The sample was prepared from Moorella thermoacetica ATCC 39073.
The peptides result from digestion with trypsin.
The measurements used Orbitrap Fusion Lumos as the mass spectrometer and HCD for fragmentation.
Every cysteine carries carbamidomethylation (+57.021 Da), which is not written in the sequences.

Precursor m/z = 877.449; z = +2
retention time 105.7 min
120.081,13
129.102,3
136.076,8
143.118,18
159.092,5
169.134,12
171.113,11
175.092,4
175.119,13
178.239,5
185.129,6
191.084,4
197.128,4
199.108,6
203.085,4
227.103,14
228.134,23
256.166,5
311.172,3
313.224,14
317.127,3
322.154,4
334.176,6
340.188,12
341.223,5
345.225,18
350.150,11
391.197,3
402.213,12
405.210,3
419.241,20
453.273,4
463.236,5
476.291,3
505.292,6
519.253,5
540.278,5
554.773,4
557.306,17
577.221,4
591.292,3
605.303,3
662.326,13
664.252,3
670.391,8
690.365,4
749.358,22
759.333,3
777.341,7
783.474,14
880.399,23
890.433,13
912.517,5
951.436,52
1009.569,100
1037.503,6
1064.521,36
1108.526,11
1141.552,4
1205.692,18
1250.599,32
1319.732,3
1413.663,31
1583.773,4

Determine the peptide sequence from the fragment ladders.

Neutral mass 1752.883 Da (precursor m/z 877.449, 2+).

Start at 19.018 (water plus a proton) and follow the y series from the C-terminus:
y1 175.119: +156.101 = R
y3 419.241: +244.122 = tentatively F + P, or L/I + M, order unknown
y 605.303: +186.062 = tentatively W, or A + D, or E + G, order unknown
y 662.326: +57.023 = G
y 749.358: +87.032 = S
y 880.399: +131.041 = M
y 951.436: +71.037 = A
y 1064.521: +113.085 = L/I
y 1250.599: +186.078 = W
y 1413.663: +163.064 = Y
y 1583.773: +170.110 = tentatively A + V, or G + L/I, order unknown
End of the y ladder to MH+: 170.12 = tentatively A + V, or G + L/I, order unknown

Reading the b ions from the N-terminus, with a proton (1.007) as the start:
b2 171.113: +170.106 = tentatively A + V, or G + L/I, order unknown
b3 228.134: +57.021 = G
b 690.365: +462.231 = a gap, not read here

The complement of y 1413.663 lies 113.10 from b 228.134: L/I

So far the sequence reads [gap 170.106]GLYWLAMSG[gap 186.062][gap 244.122]R, with masses in place of the unread parts. Read L as L or I.

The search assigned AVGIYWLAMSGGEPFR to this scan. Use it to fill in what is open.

170.106 Da is AV, whose residues add up to 170.106.
186.062 Da is GE, whose residues add up to 186.064.
244.122 Da is PF, whose residues add up to 244.121.
Peptide mass: 1752.866 Da (calculated).

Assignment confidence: strong, 90%
Marked peaks: imm(F) 120.081; imm(Y) 136.076; a2 143.118; imm(W) 159.092; b2 171.113; internal AM-CO 175.092; y1 175.119; internal LA 185.129; internal EP-CO 199.108; internal AM 203.085; internal EP 227.103; b3 228.134; internal YW-CO 322.154; internal GIY 334.176; internal YW 350.150; y3-NH3 402.213; y3 419.241; internal IYW 463.236; y5 605.303; y6 662.326; b6 690.365; y7 749.358; y8 880.399; y9 951.436; y10 1064.521; y11 1250.599; y12 1413.663; y14 1583.773
Probably co-isolated: SMDKDSILFAMANPVPEILPDVAR [z=3] - y3 345.225; y5 557.306; y6 670.391; b7 777.341; y7 783.474; b8 890.433; y8 912.517; y9 1009.569; b9 1037.503; y11 1205.692; y12 1319.732